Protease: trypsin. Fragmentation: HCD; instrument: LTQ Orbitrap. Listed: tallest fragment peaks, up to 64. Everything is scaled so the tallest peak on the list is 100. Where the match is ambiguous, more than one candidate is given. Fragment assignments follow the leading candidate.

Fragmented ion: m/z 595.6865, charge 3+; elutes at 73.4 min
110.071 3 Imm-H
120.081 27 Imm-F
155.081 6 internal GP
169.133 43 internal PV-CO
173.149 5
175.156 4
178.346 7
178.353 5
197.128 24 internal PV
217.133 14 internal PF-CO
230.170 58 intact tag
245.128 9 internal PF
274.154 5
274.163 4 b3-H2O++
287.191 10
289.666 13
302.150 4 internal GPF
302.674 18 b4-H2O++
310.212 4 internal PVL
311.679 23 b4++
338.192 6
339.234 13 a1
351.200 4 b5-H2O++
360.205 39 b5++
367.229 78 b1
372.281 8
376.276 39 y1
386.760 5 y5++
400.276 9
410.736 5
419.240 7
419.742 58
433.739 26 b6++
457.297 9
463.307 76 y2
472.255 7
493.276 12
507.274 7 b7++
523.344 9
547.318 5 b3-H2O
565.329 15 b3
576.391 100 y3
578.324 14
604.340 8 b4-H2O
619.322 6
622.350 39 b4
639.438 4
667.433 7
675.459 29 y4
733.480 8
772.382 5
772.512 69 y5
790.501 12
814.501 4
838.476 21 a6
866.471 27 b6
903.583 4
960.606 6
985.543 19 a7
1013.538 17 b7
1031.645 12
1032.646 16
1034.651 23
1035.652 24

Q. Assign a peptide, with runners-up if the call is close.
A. [TMT6plex]-HPTGPFFPVLSK[TMT6plex] (99%)
Likely also present: [TMT6plex]-GLGPLFK[TMT6plex]/2 at m/z 595.39, with b2 (400.276) | b3 (457.297) | y2 (523.344) | b5 (667.433) | y4 (733.480) | y5 (790.501) | b6 (814.501) | y6 (903.583)